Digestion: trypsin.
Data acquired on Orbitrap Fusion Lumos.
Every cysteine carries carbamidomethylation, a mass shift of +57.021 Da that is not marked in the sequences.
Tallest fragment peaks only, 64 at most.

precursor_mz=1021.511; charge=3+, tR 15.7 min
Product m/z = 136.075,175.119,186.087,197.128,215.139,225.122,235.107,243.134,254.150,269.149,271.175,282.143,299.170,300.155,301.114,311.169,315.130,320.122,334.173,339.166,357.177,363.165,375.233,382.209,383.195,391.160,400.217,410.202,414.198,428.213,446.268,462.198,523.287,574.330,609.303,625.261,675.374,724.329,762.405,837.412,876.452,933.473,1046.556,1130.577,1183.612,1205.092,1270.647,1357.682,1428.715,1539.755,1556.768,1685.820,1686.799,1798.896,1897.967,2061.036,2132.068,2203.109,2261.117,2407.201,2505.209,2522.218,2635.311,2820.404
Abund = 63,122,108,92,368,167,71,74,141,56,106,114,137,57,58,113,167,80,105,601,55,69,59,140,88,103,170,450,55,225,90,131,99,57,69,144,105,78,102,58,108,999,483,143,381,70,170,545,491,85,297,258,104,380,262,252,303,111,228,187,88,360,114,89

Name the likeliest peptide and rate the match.
ELGGAIDFGAAYVLEQASSHIGNSTQATVR
Probability: 99%

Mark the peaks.
y1 175.119, y3 375.233, y4 446.268, y5 574.330, y6 675.374, y7 762.405, y8 876.452, y9 933.473, y10 1046.556, y11 1183.612, y12 1270.647, y13 1357.682, y14 1428.715, y15 1556.768, y16 1685.820, y17 1798.896, y18 1897.967, y19 2061.036, y20 2132.068, y21 2203.109, y22 2+ 1130.577, y23 2407.201, y24 2522.218, y25 2635.311, y28 2820.404, b2 243.134, b3 300.155, b4 357.177, b5 428.213, y15-NH3 1539.755, y24-NH3 2505.209, b2-H2O 225.122, b3-H2O 282.143, b4-H2O 339.166, b5-H2O 410.202, b6-H2O 523.287, a2 215.139, a5 400.217, GGA internal 186.087, AY internal 235.107, LGGA internal 299.170, DFG internal 320.122, AYV internal 334.173, GAAY internal 363.165, DFGA internal 391.160, imm(Y) 136.075

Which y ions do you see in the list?
y1, y3, y4, y5, y6, y7, y8, y9, y10, y11, y12, y13, y14, y15, y16, y17, y18, y19, y20, y21, y22, y23, y24, y25 and y28.

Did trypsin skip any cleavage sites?
No site was missed.

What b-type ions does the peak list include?
b2, b3, b4 and b5.